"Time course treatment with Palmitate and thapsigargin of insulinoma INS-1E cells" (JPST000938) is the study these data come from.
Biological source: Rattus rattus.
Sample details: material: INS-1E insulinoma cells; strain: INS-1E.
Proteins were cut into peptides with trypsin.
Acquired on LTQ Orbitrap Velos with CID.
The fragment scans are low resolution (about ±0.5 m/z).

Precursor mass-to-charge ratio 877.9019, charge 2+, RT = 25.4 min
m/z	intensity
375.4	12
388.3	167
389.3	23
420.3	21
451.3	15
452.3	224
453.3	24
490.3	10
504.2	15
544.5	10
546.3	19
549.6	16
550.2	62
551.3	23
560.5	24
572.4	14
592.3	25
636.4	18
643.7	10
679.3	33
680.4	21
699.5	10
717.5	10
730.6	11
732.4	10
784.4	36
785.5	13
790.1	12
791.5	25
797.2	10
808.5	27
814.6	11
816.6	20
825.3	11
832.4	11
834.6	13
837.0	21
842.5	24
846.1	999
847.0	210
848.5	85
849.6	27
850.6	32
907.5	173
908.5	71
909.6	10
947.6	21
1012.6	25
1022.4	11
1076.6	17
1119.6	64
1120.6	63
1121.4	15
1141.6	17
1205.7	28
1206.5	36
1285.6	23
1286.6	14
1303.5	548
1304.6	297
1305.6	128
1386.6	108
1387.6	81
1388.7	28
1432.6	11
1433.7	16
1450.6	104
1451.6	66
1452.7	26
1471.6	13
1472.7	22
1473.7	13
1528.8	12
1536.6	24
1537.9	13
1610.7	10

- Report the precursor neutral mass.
  1753.789 Da, i.e. (m/z − 1.00728) × 2.

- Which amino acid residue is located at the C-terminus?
  Arginine, written R.

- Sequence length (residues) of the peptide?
  13 residues long.

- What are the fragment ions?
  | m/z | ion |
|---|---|
| 550.2 | y5 |
| 679.3 | y6 |
| 808.5 | y7 |
| 907.5 | y8 |
| 1119.6 | y10 |
| 560.5 | y10²⁺ |
| 1206.5 | y11 |
| 1303.5 | y12 |
| 452.3 | b1 |
| 848.5 | b5 |
| 947.6 | b6 |
| 1076.6 | b7 |
| 1205.7 | b8 |
| 1285.6 | y12-H2O |
| 453.3 | b1+i |
| 551.3 | y5+i |
| 849.6 | b5+i |
| 908.5 | y8+i |
| 1304.6 | y12+i |

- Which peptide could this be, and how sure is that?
  [iTRAQ8plex]-M[Oxidation]PSPDVEEAGC[Carbamidomethyl]SR
Probability correct: 99%

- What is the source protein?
  BRCA1-A complex subunit RAP80 (Uimc1, Q5PQK4, Rattus norvegicus), residues 662 to 674.

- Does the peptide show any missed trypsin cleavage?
  Zero missed sites.

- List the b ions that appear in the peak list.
  b1, b5, b6, b7 and b8.

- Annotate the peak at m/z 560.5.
  You are looking at y10²⁺ at m/z 560.5, which corresponds to the last 10 residues (PDVEEAGCSR), charge 2+.